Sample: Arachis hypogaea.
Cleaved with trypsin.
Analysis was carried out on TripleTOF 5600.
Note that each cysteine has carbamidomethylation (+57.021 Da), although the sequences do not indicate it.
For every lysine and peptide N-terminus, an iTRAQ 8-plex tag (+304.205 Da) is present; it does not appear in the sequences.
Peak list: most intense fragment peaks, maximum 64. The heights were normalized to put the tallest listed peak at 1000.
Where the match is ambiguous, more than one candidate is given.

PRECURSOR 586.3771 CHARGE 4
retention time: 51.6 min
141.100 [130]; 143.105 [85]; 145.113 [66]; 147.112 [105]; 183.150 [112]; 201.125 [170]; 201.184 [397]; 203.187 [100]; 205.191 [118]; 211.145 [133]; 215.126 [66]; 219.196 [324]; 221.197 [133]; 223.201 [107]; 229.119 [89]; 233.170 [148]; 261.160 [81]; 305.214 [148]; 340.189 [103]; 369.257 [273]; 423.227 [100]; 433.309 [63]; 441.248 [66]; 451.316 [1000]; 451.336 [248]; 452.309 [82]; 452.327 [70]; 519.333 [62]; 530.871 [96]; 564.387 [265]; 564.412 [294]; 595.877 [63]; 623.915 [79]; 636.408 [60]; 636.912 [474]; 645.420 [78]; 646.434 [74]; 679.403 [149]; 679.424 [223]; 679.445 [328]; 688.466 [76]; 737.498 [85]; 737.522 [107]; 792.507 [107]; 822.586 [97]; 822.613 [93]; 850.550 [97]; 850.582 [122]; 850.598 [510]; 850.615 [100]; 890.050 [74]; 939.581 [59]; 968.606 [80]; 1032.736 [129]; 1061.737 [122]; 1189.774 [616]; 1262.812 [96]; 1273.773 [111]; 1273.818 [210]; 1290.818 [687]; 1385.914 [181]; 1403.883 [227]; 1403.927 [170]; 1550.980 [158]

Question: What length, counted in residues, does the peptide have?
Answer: 12 residues.

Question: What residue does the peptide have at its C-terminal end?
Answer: Lysine, K.

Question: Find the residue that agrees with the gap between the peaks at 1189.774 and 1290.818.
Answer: Delta = 101.044; match: threonine (T) (residue mass 101.048).

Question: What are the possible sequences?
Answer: KLPLETIFLDIK, secure, 99%

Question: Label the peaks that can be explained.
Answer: 183.150: internal LP-CO | 201.125: internal LD-CO | 211.145: internal LP | 229.119: internal LD | 261.160: internal IF | 305.214: whole tag | 340.189: internal PLE | 369.257: b1^2+ | 433.309: y1-H2O | 451.316: y1 | 530.871: b4^2+ | 564.412: y2 | 636.912: b6-H2O^2+ | 679.424: y3 | 737.522: b1 | 792.507: y4 | 822.613: a2 | 850.598: b2 | 890.050: b10^2+ | 939.581: y5 | 1189.774: b5 | 1273.818: b6-NH3 | 1290.818: b6 | 1385.914: b7-H2O | 1403.927: b7 | 1550.980: b8

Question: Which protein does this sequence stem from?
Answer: Methylthioribose-1-phosphate isomerase (Ahy_A08g040718, A0A445C039), residues 32 to 43 (not unique: other genes encoding it, 1).